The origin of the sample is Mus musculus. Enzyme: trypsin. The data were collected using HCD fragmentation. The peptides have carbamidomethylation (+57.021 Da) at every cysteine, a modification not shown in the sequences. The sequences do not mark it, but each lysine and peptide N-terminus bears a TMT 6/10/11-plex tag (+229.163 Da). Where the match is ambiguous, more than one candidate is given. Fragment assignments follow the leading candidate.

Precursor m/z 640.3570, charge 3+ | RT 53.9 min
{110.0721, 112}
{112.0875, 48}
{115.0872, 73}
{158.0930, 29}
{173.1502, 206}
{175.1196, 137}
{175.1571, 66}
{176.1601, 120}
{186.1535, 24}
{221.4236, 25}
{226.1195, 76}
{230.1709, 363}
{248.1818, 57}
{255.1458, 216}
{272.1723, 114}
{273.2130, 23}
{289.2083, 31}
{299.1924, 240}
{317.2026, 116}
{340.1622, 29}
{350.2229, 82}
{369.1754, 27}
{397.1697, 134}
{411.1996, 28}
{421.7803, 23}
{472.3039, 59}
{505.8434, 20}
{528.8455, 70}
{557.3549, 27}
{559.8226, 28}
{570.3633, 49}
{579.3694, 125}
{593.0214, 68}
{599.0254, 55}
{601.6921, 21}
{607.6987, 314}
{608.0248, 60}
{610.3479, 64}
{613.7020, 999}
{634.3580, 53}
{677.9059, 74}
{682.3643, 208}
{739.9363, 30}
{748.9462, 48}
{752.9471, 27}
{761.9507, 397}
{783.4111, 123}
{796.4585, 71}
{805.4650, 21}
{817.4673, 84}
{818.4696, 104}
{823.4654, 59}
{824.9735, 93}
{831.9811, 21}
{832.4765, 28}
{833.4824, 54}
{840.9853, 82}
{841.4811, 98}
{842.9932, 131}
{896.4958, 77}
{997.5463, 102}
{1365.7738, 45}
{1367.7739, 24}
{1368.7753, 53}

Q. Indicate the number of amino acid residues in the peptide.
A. A total of 13 residues.

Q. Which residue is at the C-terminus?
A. Arginine, R.

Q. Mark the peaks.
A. [(175.1196, "y1 +R"), (272.1723, "y2 +P"), (682.3643, "y6"), (783.4111, "y7 +T"), (896.4958, "y8 +I"), (997.5463, "y9 +T"), (677.9059, "y10++ +K"), (761.9507, "y12++ +PA"), (397.1697, "b1 +S(ph)"), (158.0930, "y1-NH3"), (255.1458, "y2-NH3"), (752.9471, "y12-H2O++"), (559.8226, "b6-H2O++"), (570.3633, "b7-H3PO4++"), (610.3479, "b7-H2O++"), (739.9363, "b10-H3PO4++"), (369.1754, "a1"), (607.6987, "prec-H3PO4+++"), (634.3580, "prec-H2O+++"), (340.1622, "int. PQN"), (411.1996, "int. PQNA"), (112.0875, "imm(R-NH3)"), (230.1709, "intact tag")]

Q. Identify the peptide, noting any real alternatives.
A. S(ph)PAKTITPQNAPR
Reliability: firm

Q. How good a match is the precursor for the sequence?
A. The error is +2.5 ppm relative to the theoretical m/z of 640.3554.

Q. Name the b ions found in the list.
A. b1.

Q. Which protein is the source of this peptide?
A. Bcl-2-associated transcription factor 1 (Bclaf1, Q8K019), residues 299 to 311.

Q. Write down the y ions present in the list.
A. y1, y2, y6, y7, y8, y9, y10 and y12.